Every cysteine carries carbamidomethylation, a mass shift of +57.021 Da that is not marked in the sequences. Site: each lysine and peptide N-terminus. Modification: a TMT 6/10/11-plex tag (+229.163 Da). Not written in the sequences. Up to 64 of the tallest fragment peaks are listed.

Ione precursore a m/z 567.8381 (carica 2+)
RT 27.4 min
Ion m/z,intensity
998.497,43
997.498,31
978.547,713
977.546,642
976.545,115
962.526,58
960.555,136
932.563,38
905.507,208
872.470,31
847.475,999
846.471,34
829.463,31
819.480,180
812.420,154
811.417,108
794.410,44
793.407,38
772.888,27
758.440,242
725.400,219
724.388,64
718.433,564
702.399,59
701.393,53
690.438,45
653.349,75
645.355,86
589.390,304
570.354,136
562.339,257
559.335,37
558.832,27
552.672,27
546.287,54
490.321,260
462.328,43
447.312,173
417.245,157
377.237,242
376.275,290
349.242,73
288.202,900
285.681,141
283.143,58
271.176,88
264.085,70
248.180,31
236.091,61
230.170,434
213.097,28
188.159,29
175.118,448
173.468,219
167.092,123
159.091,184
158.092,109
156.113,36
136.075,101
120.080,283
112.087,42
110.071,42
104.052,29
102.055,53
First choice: FLVEELR
Confidence: 99%
Modified residues: only the fixed ones | Explained intensity: 55% | Cleavages seen: 6 of 6 | Measured neutral mass: 1133.662 Da
Peak annotations:
175.12  y1
288.20  y2
417.25  y3
546.29  y4
645.36  y5
758.44  y6
377.24  b1
490.32  b2
589.39  b3
718.43  b4
847.48  b5
960.56  b6
158.09  y1-17
271.18  y2-17
829.46  b5-18
349.24  a1
462.33  a2
690.44  a4
819.48  a5
932.56  a6
558.83  p-18(2+)
102.06  imm(E)
112.09  imm(R-17)
120.08  imm(F)
230.17  tag ion
559.34  p-18(2+) isotope

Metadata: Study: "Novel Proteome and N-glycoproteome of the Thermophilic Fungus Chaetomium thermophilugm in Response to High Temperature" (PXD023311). The sample analysed here came from Thermochaetoides thermophila. Proteolysis: trypsin. Instrument: Q Exactive Plus; fragmentation: HCD.